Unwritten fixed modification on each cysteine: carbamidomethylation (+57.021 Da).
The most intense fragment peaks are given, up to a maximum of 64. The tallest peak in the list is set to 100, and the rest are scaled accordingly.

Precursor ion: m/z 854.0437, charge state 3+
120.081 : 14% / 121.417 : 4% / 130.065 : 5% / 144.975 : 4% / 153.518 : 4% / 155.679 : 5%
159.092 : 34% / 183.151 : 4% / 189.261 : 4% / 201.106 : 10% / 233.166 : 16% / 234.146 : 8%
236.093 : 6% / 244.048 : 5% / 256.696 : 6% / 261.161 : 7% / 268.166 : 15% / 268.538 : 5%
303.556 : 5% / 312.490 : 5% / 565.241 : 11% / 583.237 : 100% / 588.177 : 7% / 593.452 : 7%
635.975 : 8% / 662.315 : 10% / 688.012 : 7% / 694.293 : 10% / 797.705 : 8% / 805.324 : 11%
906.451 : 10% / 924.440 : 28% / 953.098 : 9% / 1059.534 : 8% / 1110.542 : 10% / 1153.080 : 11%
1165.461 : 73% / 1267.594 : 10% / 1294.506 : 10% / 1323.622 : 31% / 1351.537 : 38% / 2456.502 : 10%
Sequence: FLSDYGLQWVGEPMDQEDSESK
How sure: 0.90
Mods: none | Chemical formula: C112H162N26O41S | Mass error: -0.7 ppm | Explained intensity: 64% | Source protein: UBX domain-containing protein 11 (UBXN11, Q5T124) | Residues: 146-167 | Observed mass: 2559.109 Da | Order taken from the database: F1-L2, S3-Q8, P13-Q16, D18-E20, S21-K22
Fragment assignments:
m/z 234.15: y2
m/z 565.24: y5
m/z 694.29: y6
m/z 1165.46: y10
m/z 583.24: y10²⁺
m/z 1294.51: y11
m/z 1351.54: y12
m/z 261.16: b2
m/z 924.44: b8
m/z 1110.54: b9
m/z 805.32: y7-NH3
m/z 906.45: b8-H2O
m/z 233.17: a2
m/z 120.08: imm. F
m/z 159.09: imm. W

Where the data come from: Sample: Homo sapiens. The proteins were cleaved with trypsin. Precursors were fragmented using HCD.